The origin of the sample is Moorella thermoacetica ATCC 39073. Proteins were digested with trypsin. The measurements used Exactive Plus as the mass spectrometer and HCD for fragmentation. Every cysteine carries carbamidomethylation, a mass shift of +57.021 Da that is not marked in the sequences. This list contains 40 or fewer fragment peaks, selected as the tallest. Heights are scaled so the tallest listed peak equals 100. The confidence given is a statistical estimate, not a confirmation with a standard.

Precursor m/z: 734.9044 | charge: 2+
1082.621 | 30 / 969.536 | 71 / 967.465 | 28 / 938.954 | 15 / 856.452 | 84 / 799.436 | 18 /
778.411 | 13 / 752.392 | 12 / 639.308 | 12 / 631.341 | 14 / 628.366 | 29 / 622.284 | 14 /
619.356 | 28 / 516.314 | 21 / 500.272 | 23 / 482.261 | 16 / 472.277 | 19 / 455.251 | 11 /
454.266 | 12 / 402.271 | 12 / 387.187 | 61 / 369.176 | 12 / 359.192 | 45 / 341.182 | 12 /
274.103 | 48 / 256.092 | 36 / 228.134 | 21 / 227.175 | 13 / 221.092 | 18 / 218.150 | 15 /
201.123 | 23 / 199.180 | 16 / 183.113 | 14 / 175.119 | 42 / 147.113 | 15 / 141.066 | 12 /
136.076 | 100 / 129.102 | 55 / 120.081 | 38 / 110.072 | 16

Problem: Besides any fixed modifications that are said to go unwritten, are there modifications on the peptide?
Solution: No modifications to list.

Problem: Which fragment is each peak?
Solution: 147.113 y1 +K | 218.150 y2 +A | 402.271 y4 +AL | 628.366 y6 +PE | 799.436 y8 +GN | 856.452 y9 +G | 969.536 y10 +L | 1082.621 y11 +I | 274.103 b3 +GTD | 387.187 b4 +I | 500.272 b5 +I | 129.102 y1-H2O | 201.123 y2-NH3 | 141.066 b2-H2O | 256.092 b3-H2O | 369.176 b4-H2O | 482.261 b5-H2O | 359.192 a4 | 472.277 a5 | 199.180 int II-CO | 227.175 int II | 228.134 int LGG

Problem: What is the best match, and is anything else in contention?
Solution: GTDIILGGNPEALAK (0.99)

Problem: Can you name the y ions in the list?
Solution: y1, y2, y4, y6, y8, y9, y10 and y11.